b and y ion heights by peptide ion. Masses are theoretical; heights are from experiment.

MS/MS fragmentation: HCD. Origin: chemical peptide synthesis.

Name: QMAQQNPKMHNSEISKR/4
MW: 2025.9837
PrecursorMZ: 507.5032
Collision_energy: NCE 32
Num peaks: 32
175.119 36 y(1)
252.169 9 y(4)^2+
260.106 6 b(2)
303.214 4 y(2)
331.143 11 b(3)
360.206 11 y(6)^2+
390.246 55 y(3)
417.227 20 y(7)^2+
442.903 20 y(11)^3+
463.729 2 b(8)^2+
480.917 11 y(12)^3+
485.757 20 y(8)^2+
503.330 61 y(4)
523.604 18 y(13)^3+
551.277 27 y(9)^2+
566.290 19 y(14)^3+
589.969 76 y(15)^3+
597.779 2 b(10)^2+
615.325 16 y(10)^2+
618.298 3 b(16)^3+
632.373 43 y(5)
633.649 12 y(16)^3+
663.851 100 y(11)^2+
719.405 47 y(6)
720.872 33 y(12)^2+
784.902 26 y(13)^2+
833.448 29 y(7)
848.931 2 y(14)^2+
884.450 4 y(15)^2+
970.506 9 y(8)
1101.547 8 y(9)
1326.695 1 y(11)

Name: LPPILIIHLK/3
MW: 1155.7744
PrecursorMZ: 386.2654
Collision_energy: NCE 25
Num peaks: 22
147.113 7 y(1)
199.132 3 y(3)^2+
211.144 66 b(2)
255.674 4 y(4)^2+
260.197 13 y(2)
308.197 9 b(3)
312.216 3 y(5)^2+
368.758 3 y(6)^2+
397.256 25 y(3)
421.281 22 b(4)
425.300 4 y(7)^2+
449.300 3 b(8)^2+
473.826 100 y(8)^2+
510.340 34 y(4)
522.352 82 y(9)^2+
534.365 24 b(5)
623.424 31 y(5)
647.449 7 b(6)
736.508 78 y(6)
849.592 18 y(7)
897.592 1 b(8)
946.645 6 y(8)

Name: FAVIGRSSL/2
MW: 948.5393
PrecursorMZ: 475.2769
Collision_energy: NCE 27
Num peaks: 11
132.102 2 y(1)
219.113 69 b(2)
316.690 3 y(6)^2+
318.181 23 b(3)
366.224 6 y(7)^2+
462.267 2 y(4)
519.289 73 y(5)
632.373 100 y(6)
731.441 91 y(7)
802.478 26 y(8)
818.452 2 b(8)

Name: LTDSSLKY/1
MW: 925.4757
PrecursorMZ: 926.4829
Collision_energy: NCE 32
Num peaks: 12
215.139 30 b(2)
310.176 100 y(2)
330.166 33 b(3)
417.198 21 b(4)
423.260 21 y(3)
504.230 46 b(5)
510.292 8 y(4)
597.324 26 y(5)
617.314 18 b(6)
712.351 13 y(6)
745.409 8 b(7)
813.399 8 y(7)

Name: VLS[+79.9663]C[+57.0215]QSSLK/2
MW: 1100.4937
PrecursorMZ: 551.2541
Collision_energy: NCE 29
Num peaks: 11
147.113 28 y(1)
213.160 37 b(2)
260.197 8 y(2)
347.229 11 y(3)
380.158 4 b(3)
434.261 22 y(4)
501.720 15 y(8)^2+
562.320 16 y(5)
722.350 30 y(6)
889.349 100 y(7)
1002.433 10 y(8)

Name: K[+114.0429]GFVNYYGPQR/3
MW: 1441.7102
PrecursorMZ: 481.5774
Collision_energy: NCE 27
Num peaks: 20
175.119 6 y(1)
200.619 6 y(3)^2+
229.130 6 y(4)^2+
300.167 1 b(2)
303.178 3 y(2)
310.661 5 y(5)^2+
330.677 2 b(5)^2+
400.230 18 y(3)
412.208 2 b(6)^2+
447.235 9 b(3)
449.214 2 y(7)^2+
457.252 100 y(4)
546.303 11 b(4)
620.315 43 y(5)
660.346 34 b(5)
783.378 7 y(6)
823.410 32 b(6)
897.421 2 y(7)
986.473 2 b(7)
1043.495 1 b(8)

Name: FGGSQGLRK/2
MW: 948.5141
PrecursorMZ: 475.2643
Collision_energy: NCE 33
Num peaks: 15
147.113 32 y(1)
205.097 37 b(2)
262.119 15 b(3)
301.193 3 y(5)^2+
303.214 8 y(2)
344.709 11 y(6)^2+
349.151 4 b(4)
373.219 23 y(7)^2+
401.730 52 y(8)^2+
416.298 5 y(3)
473.319 44 y(4)
601.378 26 y(5)
688.410 21 y(6)
745.432 50 y(7)
802.453 100 y(8)

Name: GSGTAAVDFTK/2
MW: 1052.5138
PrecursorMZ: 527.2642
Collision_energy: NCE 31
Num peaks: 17
145.061 19 b(2)
147.113 10 y(1)
202.082 2 b(3)
248.160 16 y(2)
303.130 13 b(4)
374.167 5 b(5)
376.203 4 y(7)^2+
395.229 20 y(3)
426.727 3 y(8)^2+
445.204 4 b(6)
455.237 1 y(9)^2+
510.256 32 y(4)
609.324 51 y(5)
680.361 100 y(6)
751.398 99 y(7)
852.446 16 y(8)
909.468 35 y(9)

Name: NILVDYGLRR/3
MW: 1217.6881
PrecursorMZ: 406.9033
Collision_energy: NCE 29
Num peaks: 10
175.119 8 y(1)
228.134 6 b(2)
332.698 64 y(5)^2+
341.218 2 b(3)
390.212 17 y(6)^2+
439.746 43 y(7)^2+
496.288 100 y(8)^2+
552.830 6 y(9)^2+
664.389 2 y(5)
779.416 3 y(6)

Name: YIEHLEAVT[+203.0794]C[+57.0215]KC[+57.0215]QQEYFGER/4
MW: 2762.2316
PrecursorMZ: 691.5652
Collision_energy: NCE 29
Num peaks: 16
175.119 2 y(1)
277.155 2 b(2)
361.183 2 y(3)
508.251 3 y(4)
543.256 3 b(4)
656.340 4 b(5)
671.315 5 y(5)
672.804 2 y(10)^2+
785.383 3 b(6)
800.357 4 y(6)
854.389 100 b(12)^2+
856.420 4 b(7)
928.416 3 y(7)
954.417 2 y(13)^2+
955.488 4 b(8)
1216.505 4 y(9)

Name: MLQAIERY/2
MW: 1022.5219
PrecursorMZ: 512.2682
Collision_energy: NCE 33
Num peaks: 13
182.081 4 y(1)
245.132 16 b(2)
290.658 3 y(4)^2+
338.182 14 y(2)
373.190 11 b(3)
390.206 2 y(6)^2+
444.228 4 b(4)
446.748 1 y(7)^2+
467.225 24 y(3)
580.309 32 y(4)
651.346 83 y(5)
779.405 100 y(6)
892.489 21 y(7)

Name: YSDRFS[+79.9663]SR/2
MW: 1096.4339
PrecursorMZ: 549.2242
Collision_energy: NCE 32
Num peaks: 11
175.119 56 y(1)
251.103 15 b(2)
262.151 100 y(2)
366.130 4 b(3)
366.663 16 y(5)^2+
424.177 4 y(6)^2+
429.149 4 y(3)
522.231 25 b(4)
669.299 8 b(5)
847.346 8 y(6)
934.378 4 y(7)